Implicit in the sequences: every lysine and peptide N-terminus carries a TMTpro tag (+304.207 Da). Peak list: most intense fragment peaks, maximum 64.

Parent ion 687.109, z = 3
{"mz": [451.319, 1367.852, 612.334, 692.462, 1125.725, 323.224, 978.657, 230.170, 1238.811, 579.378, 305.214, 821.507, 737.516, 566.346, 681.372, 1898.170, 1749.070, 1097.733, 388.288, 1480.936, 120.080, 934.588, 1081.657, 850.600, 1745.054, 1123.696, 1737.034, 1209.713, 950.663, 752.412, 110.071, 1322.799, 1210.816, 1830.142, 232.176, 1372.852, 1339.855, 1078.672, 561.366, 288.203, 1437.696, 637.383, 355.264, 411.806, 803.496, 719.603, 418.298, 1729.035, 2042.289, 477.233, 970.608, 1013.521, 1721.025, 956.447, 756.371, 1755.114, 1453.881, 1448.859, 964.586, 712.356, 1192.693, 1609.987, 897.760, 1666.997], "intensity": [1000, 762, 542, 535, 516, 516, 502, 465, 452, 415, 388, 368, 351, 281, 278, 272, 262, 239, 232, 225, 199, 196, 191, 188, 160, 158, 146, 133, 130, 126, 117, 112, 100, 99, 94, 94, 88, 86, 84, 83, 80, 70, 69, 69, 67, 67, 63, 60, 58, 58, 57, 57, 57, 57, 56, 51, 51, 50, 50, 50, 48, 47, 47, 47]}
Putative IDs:
1. KLQFLELQK	near certain, 99%
Mods: only the fixed ones
Elemental formula: C78[13C]21H166N16[15N]6O23
Theoretical neutral mass: 2058.3023 Da
Explained intensity: 58%
Protein: RAD50-interacting protein 1 (Rint1, Q8BZ36)
Position in protein: 502-510
Measured neutral mass: 2058.305 Da
Marked peaks: y1 = 451.319 | y2 = 579.378 | y3 = 692.462 | y4 = 821.507 | y5 = 934.588 | y6 = 1081.657 | y7 = 1209.713 | y8 = 1322.799 | b1 = 737.516 | b2 = 850.600 | b3 = 978.657 | b4 = 1125.725 | b5 = 1238.811 | b6 = 1367.852 | b7 = 1480.936 | y2-H2O = 561.366 | y4-H2O = 803.496 | y7-NH3 = 1192.693 | a3 = 950.663 | a4 = 1097.733 | a5 = 1210.816 | a6 = 1339.855 | immonium F = 120.080 | whole tag = 305.214

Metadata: The sample was obtained from Mus musculus. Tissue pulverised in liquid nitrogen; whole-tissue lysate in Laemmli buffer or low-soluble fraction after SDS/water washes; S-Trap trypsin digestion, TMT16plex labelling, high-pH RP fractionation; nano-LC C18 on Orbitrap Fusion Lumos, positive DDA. The sample: strain: C57BL/6J; genotype: wild type; mixed in run: ages 6, 15, 24 and 30 months. The peptides result from digestion with trypsin. Measurements were performed with Orbitrap Fusion Lumos as the instrument.